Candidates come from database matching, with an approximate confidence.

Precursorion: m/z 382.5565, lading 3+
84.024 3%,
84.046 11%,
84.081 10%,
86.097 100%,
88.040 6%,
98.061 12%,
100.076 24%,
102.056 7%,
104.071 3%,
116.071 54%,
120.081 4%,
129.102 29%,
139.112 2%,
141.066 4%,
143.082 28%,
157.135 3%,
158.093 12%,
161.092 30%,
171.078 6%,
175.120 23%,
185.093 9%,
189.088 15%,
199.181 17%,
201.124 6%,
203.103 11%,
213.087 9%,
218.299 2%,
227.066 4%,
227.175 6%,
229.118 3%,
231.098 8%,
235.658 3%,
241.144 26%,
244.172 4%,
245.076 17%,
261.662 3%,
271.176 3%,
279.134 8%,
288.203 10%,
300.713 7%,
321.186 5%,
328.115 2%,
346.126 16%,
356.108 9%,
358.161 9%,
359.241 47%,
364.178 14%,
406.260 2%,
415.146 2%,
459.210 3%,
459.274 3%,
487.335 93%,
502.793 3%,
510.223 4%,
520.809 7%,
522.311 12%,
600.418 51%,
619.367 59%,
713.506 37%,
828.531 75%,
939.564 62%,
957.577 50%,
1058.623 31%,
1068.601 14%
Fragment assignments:
  175.120 y1+
  288.203 y2+
  359.241 y3+
  487.335 y4+
  244.172 y4++
  600.418 y5+
  300.713 y5++
  713.506 y6+
  828.531 y7+
  957.577 y8+
  1058.623 y9+
  189.088 b2+
  158.093 y1-NH3+
  271.176 y2-NH3+
  235.658 y4-NH3++
  406.260 y7-NH3++
  939.564 y8-H2O+
  520.809 y9-H2O++
  171.078 b2-H2O+
  415.146 b4-H2O+
  161.092 a2+
  199.181 internal-LI-CO
  201.124 internal-DL-CO
  203.103 internal-TE-CO
  213.087 internal-TE-H2O
  227.066 internal-ED-H2O
  227.175 internal-LI
  229.118 internal-DL
  231.098 internal-TE
  245.076 internal-ED
  328.115 internal-TED-H2O
  346.126 internal-TED
  358.161 internal-EDL
  459.210 internal-TEDL
  84.046 immonium E-H2O
  84.081 immonium K-NH3
  86.097 immonium L/I
  88.040 immonium D
  102.056 immonium E
Sequences that fit:
1. STEDLIKALR [high]
Modified residues: none; Formula: C49H88N14O17; Calculated mass: 1144.6452 Da; Error: +2.2 ppm; Bonds covered: 9 of 9; Precursor neutral mass: 1144.648 Da

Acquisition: Species sampled: Homo sapiens. Sample details: extract: MHC class I immunoprecipitated peptides. Digestion enzyme: none used. The mass spectrometer was orbitrap.